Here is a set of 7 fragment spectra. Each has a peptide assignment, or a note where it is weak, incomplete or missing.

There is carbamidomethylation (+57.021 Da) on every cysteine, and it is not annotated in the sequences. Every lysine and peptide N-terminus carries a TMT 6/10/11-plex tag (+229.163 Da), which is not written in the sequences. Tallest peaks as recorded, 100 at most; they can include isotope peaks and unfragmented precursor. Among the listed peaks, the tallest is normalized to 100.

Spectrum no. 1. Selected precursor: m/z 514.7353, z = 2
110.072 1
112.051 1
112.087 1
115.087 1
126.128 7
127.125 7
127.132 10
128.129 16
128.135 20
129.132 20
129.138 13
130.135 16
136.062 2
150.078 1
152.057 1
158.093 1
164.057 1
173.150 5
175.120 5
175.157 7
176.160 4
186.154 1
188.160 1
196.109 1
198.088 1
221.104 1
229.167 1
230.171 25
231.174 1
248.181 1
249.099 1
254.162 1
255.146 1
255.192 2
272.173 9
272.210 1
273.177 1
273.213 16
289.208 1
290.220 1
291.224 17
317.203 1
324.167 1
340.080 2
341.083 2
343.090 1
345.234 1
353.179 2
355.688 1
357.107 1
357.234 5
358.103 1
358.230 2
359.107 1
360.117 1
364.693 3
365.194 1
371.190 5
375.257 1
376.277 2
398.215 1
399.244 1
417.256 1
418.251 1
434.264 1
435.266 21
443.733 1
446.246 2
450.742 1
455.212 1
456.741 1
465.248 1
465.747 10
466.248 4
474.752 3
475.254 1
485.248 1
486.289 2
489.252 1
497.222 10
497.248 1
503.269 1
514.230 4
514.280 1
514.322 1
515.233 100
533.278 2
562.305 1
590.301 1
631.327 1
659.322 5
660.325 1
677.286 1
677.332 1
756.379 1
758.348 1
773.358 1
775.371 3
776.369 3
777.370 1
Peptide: SESGS[+79.9663]PR, 0.99
PTMs: phosphorylation on S5; Precursor neutral mass: 1027.456 Da
Matched peaks:
- 175.120: y1
- 272.173: y2
- 317.203: b1
- 446.246: b2
- 533.278: b3
- 590.301: b4
- 158.093: y1-NH3
- 254.162: y2-H2O
- 255.146: y2-NH3
- 398.215: y4-H3PO4
- 485.248: y5-H3PO4
- 659.322: b5-H3PO4
- 756.379: b6-H3PO4
- 289.208: a1
- 418.251: a2
- 562.305: a4
- 465.747: precursor-H3PO4^2
- 112.087: Imm-R-NH3
- 230.171: tag ion
- 126.128: reporter ion
- 127.125: reporter ion
- 127.132: reporter ion
- 128.129: reporter ion
- 128.135: reporter ion
- 129.132: reporter ion
- 129.138: reporter ion
- 130.135: reporter ion
- 231.174: tag ion+i
- 273.177: y2+i
- 466.248: precursor-H3PO4^2+i
- 660.325: b5-H3PO4+i

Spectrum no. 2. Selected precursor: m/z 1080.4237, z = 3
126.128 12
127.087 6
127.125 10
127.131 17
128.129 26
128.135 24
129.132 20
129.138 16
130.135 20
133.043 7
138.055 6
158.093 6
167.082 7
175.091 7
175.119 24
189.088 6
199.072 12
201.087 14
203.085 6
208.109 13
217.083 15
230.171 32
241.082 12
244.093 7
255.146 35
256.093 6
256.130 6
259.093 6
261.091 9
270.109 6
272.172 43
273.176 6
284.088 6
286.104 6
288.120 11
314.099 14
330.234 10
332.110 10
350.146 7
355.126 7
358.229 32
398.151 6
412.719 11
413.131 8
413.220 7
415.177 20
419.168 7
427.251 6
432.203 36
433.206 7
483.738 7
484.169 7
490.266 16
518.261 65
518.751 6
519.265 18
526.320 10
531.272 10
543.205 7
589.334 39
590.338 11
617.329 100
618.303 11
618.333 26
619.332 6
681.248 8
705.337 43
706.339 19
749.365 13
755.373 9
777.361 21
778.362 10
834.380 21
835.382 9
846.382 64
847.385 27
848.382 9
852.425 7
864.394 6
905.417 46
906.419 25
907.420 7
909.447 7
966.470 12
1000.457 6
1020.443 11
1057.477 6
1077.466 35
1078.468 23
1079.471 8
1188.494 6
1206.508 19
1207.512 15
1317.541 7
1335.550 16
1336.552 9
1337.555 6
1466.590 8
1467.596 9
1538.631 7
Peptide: QCVCS[+79.9663]PGGSEDSEAMEEGDAESSVCPR, 0.95
PTMs: phosphorylation on S5; Species: Mus musculus; Precursor neutral mass: 3238.249 Da
Matched peaks:
- 175.119: y1
- 272.172: y2
- 432.203: y3
- 531.272: y4
- 618.303: y5
- 705.337: y6
- 834.380: y7
- 905.417: y8
- 1020.443: y9
- 1077.466: y10
- 1206.508: y11
- 1335.550: y12
- 1466.590: y13
- 358.229: b1
- 518.261: b2
- 617.329: b3
- 777.361: b4
- 158.093: y1-NH3
- 255.146: y2-NH3
- 415.177: y3-NH3
- 1188.494: y11-H2O
- 1317.541: y12-H2O
- 846.382: b5-H3PO4
- 1000.457: b7-H3PO4
- 1057.477: b8-H3PO4
- 330.234: a1
- 490.266: a2
- 589.334: a3
- 749.365: a4
- 175.091: internal AM-CO
- 189.088: internal SE-CO
- 199.072: internal SE-H2O
- 201.087: internal EA
- 203.085: internal AM
- 217.083: internal SE
- 241.082: internal EE-H2O
- 244.093: internal GDA
- 259.093: internal EE
- 261.091: internal ME
- 270.109: internal SEA-H2O
- 288.120: internal SEA
- 314.099: internal SED-H2O
- 332.110: internal SED
- 543.205: internal PGGSED
- 133.043: Imm-C(cam)
- 230.171: tag ion
- 126.128: reporter ion
- 127.125: reporter ion
- 127.131: reporter ion
- 128.129: reporter ion
- 128.135: reporter ion
- 129.132: reporter ion
- 129.138: reporter ion
- 130.135: reporter ion
- 273.176: y2+i
- 433.206: y3+i
- 519.265: b2+i
- 590.338: a3+i
- 618.333: b3+i
- 619.332: b3+2i
- 706.339: y6+i
- 778.362: b4+i
- 835.382: y7+i
- 847.385: b5-H3PO4+i
- 848.382: b5-H3PO4+2i
- 906.419: y8+i
- 907.420: y8+2i
- 1078.468: y10+i
- 1079.471: y10+2i
- 1207.512: y11+i
- 1336.552: y12+i
- 1337.555: y12+2i
- 1467.596: y13+i

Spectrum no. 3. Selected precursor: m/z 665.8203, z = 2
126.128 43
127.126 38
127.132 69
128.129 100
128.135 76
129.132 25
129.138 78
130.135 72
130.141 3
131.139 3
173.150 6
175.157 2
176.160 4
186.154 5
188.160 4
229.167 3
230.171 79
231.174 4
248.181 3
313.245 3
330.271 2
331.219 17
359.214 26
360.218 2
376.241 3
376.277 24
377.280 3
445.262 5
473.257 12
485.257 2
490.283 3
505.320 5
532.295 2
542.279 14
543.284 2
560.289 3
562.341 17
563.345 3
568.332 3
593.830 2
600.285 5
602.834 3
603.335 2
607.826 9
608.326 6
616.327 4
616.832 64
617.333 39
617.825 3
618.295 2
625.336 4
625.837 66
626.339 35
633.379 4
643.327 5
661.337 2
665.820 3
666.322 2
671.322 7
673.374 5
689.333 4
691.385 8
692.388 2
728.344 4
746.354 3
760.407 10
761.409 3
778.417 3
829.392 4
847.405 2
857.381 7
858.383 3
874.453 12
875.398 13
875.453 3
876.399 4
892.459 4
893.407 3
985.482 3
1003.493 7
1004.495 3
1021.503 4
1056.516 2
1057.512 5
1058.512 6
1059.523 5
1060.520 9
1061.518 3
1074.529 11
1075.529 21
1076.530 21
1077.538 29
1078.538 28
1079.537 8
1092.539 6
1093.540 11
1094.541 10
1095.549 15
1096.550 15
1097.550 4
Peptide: ENS[+79.9663]EGEK, 0.99
PTMs: phosphorylation on S3; Species: Mus musculus; Precursor neutral mass: 1329.626 Da
Matched peaks:
- 376.277: y1
- 505.320: y2
- 562.341: y3
- 691.385: y4
- 359.214: b1
- 473.257: b2
- 673.374: y4-H2O
- 760.407: y5-H3PO4
- 874.453: y6-H3PO4
- 542.279: b3-H3PO4
- 671.322: b4-H3PO4
- 728.344: b5-H3PO4
- 857.381: b6-H3PO4
- 331.219: a1
- 445.262: a2
- 616.832: precursor-H3PO4^2
- 665.820: precursor^2
- 230.171: tag ion
- 126.128: reporter ion
- 127.126: reporter ion
- 127.132: reporter ion
- 128.129: reporter ion
- 128.135: reporter ion
- 129.132: reporter ion
- 129.138: reporter ion
- 130.135: reporter ion
- 130.141: reporter ion
- 131.139: reporter ion
- 231.174: tag ion+i
- 360.218: b1+i
- 377.280: y1+i
- 543.284: b3-H3PO4+i
- 563.345: y3+i
- 617.333: precursor-H3PO4^2+i
- 617.825: precursor-H3PO4^2+2i
- 666.322: precursor^2+i
- 692.388: y4+i
- 761.409: y5-H3PO4+i
- 858.383: b6-H3PO4+i
- 875.453: y6-H3PO4+i

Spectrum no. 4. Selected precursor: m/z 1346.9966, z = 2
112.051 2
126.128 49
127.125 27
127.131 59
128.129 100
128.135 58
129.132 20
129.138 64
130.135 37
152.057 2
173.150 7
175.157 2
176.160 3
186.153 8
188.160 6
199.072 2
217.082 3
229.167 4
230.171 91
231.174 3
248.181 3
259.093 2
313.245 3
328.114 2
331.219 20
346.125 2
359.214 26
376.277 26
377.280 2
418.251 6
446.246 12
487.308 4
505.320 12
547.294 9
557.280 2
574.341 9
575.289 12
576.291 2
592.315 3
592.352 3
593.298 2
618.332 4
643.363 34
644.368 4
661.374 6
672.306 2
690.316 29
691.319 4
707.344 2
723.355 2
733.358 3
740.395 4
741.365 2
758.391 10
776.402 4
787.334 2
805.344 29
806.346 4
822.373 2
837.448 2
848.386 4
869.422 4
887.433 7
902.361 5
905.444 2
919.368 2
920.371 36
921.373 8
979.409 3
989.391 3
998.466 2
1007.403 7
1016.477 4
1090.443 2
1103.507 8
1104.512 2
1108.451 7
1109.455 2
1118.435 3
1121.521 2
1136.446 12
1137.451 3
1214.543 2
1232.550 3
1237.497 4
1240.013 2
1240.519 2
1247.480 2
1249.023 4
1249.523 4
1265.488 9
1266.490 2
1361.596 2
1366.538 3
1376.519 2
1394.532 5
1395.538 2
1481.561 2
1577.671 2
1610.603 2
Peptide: ESEDDDSEEES[+79.9663]EEDS[+79.9663]SEK, 0.65; or ESEDDDSEEES[+79.9663]EEDSS[+79.9663]EK, 0.20; or ESEDDDS[+79.9663]EEESEEDS[+79.9663]SEK, 0.10
Positional isomers that this scan does not fully resolve.
Species: Mus musculus; Precursor neutral mass: 2691.979 Da
Matched peaks, assuming the first:
- 376.277: y1
- 505.320: y2
- 592.352: y3
- 359.214: b1
- 446.246: b2
- 575.289: b3
- 690.316: b4
- 805.344: b5
- 920.371: b6
- 1007.403: b7
- 1136.446: b8
- 1265.488: b9
- 1394.532: b10
- 487.308: y2-H2O
- 574.341: y3-H2O
- 661.374: y4-H3PO4
- 776.402: y5-H3PO4
- 905.444: y6-H3PO4
- 557.280: b3-H2O
- 672.306: b4-H2O
- 787.334: b5-H2O
- 902.361: b6-H2O
- 989.391: b7-H2O
- 1118.435: b8-H2O
- 1247.480: b9-H2O
- 1376.519: b10-H2O
- 331.219: a1
- 418.251: a2
- 547.294: a3
- 979.409: a7
- 1108.451: a8
- 1237.497: a9
- 1366.538: a10
- 199.072: internal SE-H2O
- 217.082: internal SE
- 259.093: internal EE
- 328.114: internal SEE-H2O
- 346.125: internal SEE
- 230.171: tag ion
- 126.128: reporter ion
- 127.125: reporter ion
- 127.131: reporter ion
- 128.129: reporter ion
- 128.135: reporter ion
- 129.132: reporter ion
- 129.138: reporter ion
- 130.135: reporter ion
- 231.174: tag ion+i
- 377.280: y1+i
- 576.291: b3+i
- 691.319: b4+i
- 806.346: b5+i
- 921.373: b6+i
- 1109.455: a8+i
- 1137.451: b8+i
- 1266.490: b9+i
- 1395.538: b10+i

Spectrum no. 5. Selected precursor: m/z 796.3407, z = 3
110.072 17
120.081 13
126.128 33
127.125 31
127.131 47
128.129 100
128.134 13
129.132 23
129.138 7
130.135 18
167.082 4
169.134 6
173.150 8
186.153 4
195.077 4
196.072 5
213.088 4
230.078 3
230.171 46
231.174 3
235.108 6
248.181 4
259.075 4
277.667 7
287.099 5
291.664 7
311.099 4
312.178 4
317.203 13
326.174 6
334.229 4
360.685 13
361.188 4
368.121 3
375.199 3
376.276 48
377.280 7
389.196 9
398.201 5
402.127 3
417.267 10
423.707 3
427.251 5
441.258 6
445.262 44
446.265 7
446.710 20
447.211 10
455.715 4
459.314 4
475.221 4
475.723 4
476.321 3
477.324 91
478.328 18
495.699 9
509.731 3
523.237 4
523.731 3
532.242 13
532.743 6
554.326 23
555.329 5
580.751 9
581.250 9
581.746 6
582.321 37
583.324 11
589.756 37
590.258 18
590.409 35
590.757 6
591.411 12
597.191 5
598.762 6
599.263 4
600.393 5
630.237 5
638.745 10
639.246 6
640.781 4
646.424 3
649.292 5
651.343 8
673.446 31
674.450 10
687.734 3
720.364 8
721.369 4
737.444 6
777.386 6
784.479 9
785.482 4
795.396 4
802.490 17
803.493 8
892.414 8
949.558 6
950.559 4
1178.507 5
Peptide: unknown
Precursor neutral mass: 2386.000 Da

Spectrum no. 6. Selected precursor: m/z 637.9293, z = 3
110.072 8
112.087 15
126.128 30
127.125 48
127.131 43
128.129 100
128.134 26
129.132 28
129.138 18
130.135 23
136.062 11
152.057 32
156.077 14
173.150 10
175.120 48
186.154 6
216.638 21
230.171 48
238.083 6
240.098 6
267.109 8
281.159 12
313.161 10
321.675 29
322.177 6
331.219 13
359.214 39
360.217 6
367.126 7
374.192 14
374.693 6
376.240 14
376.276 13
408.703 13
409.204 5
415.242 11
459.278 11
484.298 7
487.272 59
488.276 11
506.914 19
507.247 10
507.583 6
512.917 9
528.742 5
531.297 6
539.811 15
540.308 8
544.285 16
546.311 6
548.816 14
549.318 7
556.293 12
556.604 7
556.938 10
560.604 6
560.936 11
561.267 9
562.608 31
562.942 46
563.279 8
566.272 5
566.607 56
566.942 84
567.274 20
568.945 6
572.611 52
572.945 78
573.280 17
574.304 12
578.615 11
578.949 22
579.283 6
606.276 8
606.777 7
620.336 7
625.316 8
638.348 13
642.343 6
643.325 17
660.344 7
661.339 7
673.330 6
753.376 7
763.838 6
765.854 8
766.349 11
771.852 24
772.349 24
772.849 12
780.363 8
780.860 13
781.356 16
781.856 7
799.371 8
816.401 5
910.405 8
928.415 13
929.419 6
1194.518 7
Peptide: EQSS[+79.9663]QES[+79.9663]GEETRR, 0.90; or EQS[+79.9663]SQES[+79.9663]GEETRR, 0.05
Positional isomers that this scan does not fully resolve.
PTMs: phosphorylation on S4 and phosphorylation on S7; Species: Mus musculus; Precursor neutral mass: 1910.766 Da
Matched peaks, assuming the first:
- 175.120: y1
- 331.219: y2
- 216.638: y3^2
- 281.159: y4^2
- 374.192: y6^2
- 359.214: b1
- 487.272: b2
- 574.304: b3
- 415.242: y3-NH3
- 544.285: y4-NH3
- 673.330: y5-NH3
- 816.401: y7-H3PO4
- 408.703: y7-H3PO4^2
- 556.293: b3-H2O
- 643.325: b4-H3PO4
- 459.278: a2
- 546.311: a3
- 112.087: Imm-R-NH3
- 230.171: tag ion
- 126.128: reporter ion
- 127.125: reporter ion
- 127.131: reporter ion
- 128.129: reporter ion
- 128.134: reporter ion
- 129.132: reporter ion
- 129.138: reporter ion
- 130.135: reporter ion
- 360.217: b1+i
- 374.693: y6^2+i
- 409.204: y7-H3PO4^2+i
- 488.276: b2+i

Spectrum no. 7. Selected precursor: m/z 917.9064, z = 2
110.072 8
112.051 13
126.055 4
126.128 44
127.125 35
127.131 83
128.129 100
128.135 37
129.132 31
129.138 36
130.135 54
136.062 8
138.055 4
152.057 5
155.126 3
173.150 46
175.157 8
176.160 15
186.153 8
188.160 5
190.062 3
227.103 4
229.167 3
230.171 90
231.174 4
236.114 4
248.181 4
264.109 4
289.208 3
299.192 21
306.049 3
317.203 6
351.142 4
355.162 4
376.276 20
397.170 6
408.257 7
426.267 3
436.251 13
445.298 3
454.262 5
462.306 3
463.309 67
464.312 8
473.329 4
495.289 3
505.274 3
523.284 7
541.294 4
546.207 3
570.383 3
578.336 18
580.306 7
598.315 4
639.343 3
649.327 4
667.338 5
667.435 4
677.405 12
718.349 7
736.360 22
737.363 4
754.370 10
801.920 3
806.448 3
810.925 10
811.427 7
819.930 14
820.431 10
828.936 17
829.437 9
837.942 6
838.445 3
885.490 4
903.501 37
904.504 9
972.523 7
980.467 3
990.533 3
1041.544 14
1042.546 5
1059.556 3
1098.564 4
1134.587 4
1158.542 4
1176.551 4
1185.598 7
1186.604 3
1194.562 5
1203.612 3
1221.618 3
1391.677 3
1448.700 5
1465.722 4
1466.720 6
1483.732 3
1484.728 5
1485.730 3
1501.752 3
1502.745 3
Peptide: S[+79.9663]HSGSS[+79.9663]PEVDSK, 0.60; or SHS[+79.9663]GSS[+79.9663]PEVDSK, 0.20; or SHSGS[+79.9663]S[+79.9663]PEVDSK, 0.20
Positional isomers that this scan does not fully resolve.
Species: Mus musculus; Precursor neutral mass: 1833.798 Da
Matched peaks, assuming the first:
- 376.276: y1
- 463.309: y2
- 578.336: y3
- 677.405: y4
- 806.448: y5
- 903.501: y6
- 397.170: b1
- 445.298: y2-H2O
- 885.490: y6-H2O
- 972.523: y7-H3PO4
- 1059.556: y8-H3PO4
- 1203.612: y10-H3PO4
- 436.251: b2-H3PO4
- 523.284: b3-H3PO4
- 580.306: b4-H3PO4
- 667.338: b5-H3PO4
- 110.072: Imm-H
- 230.171: tag ion
- 126.128: reporter ion
- 127.125: reporter ion
- 127.131: reporter ion
- 128.129: reporter ion
- 128.135: reporter ion
- 129.132: reporter ion
- 129.138: reporter ion
- 130.135: reporter ion
- 231.174: tag ion+i
- 464.312: y2+i
- 904.504: y6+i

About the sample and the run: The sample comes from Mus musculus. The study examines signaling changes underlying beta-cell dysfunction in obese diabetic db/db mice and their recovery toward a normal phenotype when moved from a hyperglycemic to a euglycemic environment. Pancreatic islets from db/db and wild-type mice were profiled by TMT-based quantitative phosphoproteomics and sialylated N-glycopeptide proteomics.